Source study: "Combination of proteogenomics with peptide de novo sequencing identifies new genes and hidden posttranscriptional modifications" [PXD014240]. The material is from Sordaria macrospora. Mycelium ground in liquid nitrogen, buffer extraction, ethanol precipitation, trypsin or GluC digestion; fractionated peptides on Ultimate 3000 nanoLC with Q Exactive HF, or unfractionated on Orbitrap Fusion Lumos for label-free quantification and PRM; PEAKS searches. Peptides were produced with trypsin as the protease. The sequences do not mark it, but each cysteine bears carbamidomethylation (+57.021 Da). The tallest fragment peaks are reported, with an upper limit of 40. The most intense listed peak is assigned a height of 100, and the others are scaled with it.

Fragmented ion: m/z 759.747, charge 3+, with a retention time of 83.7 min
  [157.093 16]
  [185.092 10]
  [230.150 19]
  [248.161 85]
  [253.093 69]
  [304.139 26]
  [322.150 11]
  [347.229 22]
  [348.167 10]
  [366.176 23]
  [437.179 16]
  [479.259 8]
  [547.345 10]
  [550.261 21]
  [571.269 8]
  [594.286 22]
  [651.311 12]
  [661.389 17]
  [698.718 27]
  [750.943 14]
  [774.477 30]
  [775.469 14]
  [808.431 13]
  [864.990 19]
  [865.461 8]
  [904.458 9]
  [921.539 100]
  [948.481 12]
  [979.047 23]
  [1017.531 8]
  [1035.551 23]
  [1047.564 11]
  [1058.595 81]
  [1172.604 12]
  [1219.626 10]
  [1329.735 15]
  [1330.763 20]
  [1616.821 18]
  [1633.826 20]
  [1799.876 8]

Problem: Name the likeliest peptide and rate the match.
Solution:
* SPHDIIDGIGTLHFLNSLVTK (confidence 0.99)

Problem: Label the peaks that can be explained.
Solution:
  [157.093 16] [n/a]
  [185.092 10] [b2]
  [230.150 19] [y2-H2O]
  [248.161 85] [y2]
  [253.093 69] [internal-HD]
  [304.139 26] [b3-H2O]
  [322.150 11] [b3]
  [347.229 22] [y3]
  [348.167 10] [n/a]
  [366.176 23] [internal-HDI]
  [437.179 16] [b4]
  [479.259 8] [internal-HDII]
  [547.345 10] [y5]
  [550.261 21] [b5]
  [571.269 8] [n/a]
  [594.286 22] [n/a]
  [651.311 12] [n/a]
  [661.389 17] [y6]
  [698.718 27] [n/a]
  [750.943 14] [n/a]
  [774.477 30] [y7]
  [775.469 14] [n/a]
  [808.431 13] [n/a]
  [864.990 19] [n/a]
  [865.461 8] [n/a]
  [904.458 9] [n/a]
  [921.539 100] [y8]
  [948.481 12] [b9]
  [979.047 23] [n/a]
  [1017.531 8] [n/a]
  [1035.551 23] [n/a]
  [1047.564 11] [n/a]
  [1058.595 81] [y9]
  [1172.604 12] [n/a]
  [1219.626 10] [b12]
  [1329.735 15] [y12]
  [1330.763 20] [n/a]
  [1616.821 18] [n/a]
  [1633.826 20] [n/a]
  [1799.876 8] [n/a]

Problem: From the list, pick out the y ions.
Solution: y2, y3, y5, y6, y7, y8, y9 and y12.